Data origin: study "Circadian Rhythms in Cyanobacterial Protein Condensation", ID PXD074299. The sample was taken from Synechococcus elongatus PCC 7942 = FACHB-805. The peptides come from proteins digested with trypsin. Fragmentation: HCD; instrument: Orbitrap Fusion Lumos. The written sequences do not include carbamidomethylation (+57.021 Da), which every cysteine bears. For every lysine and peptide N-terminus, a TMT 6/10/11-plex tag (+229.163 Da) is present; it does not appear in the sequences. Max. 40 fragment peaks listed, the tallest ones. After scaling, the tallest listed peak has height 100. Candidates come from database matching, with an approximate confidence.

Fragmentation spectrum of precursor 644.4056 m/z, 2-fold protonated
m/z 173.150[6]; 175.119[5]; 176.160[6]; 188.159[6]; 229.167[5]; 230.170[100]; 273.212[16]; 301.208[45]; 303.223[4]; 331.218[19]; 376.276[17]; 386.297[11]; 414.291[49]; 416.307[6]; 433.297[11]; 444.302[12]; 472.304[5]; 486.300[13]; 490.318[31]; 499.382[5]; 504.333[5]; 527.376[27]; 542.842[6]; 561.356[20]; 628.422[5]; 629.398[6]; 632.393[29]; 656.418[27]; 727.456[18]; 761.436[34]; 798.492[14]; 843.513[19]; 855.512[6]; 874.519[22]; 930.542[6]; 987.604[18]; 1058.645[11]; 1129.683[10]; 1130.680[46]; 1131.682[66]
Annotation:
376.28	y(1)
433.30	y(2)
490.32	y(3)
561.36	y(4)
632.39	y(5)
761.44	y(6)
874.52	y(7)
987.60	y(8)
301.21	b(1)
414.29	b(2)
527.38	b(3)
656.42	b(4)
727.46	b(5)
798.49	b(6)
855.51	b(7)
472.30	y(3)-H2O
273.21	a(1)
386.30	a(2)
499.38	a(3)
628.42	a(4)
230.17	tag ion
Proposed peptides:
1. ALIEAAGGK, 99%
Monoisotopic mass: 1286.7964 Da | Precursor error: +0.2 ppm | Share of listed intensity explained: 66% | Backbone bonds with an ion: 8 of 8 | Protein match: DNA ligase (ligA, Q31RL0) | Precursor neutral mass: 1286.797 Da | Residues the ladder does not order: none